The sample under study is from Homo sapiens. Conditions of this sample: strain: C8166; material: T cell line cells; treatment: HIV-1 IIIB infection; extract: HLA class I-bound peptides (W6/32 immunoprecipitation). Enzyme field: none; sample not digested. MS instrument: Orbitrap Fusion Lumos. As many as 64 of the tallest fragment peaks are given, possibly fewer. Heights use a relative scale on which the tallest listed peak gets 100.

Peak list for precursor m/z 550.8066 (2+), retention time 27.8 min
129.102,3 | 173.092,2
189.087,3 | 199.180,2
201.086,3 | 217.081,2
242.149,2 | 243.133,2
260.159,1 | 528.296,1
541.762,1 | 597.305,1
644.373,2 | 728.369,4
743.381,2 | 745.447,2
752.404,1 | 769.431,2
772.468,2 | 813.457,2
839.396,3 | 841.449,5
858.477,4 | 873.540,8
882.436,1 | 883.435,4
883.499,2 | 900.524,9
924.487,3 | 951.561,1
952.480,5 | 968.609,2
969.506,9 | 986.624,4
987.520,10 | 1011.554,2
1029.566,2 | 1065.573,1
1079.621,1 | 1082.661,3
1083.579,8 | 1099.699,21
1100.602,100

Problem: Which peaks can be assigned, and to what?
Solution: a2+ at 173.092 | b2+ at 201.086 | y2-H2O+ at 242.149 | y2-NH3+ at 243.133 | y2+ at 260.159 | y5+ at 644.373 | b6+ at 728.369 | y6+ at 772.468 | a7+ at 813.457 | b7+ at 841.449 | y7-NH3+ at 883.499 | y7+ at 900.524 | b8-NH3+ at 952.480 | b8+ at 969.506 | y8-H2O+ at 1011.554 | y8+ at 1029.566 | precursor+ at 1100.602

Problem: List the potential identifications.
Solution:
- AEQKRDIQL 99%

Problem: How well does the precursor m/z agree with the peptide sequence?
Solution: Theoretical m/z = 550.8066, thus error = +0.1 ppm.

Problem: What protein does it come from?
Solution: E3 ubiquitin-protein ligase NRDP1 (RNF41, Q9H4P4), residues 164 to 172.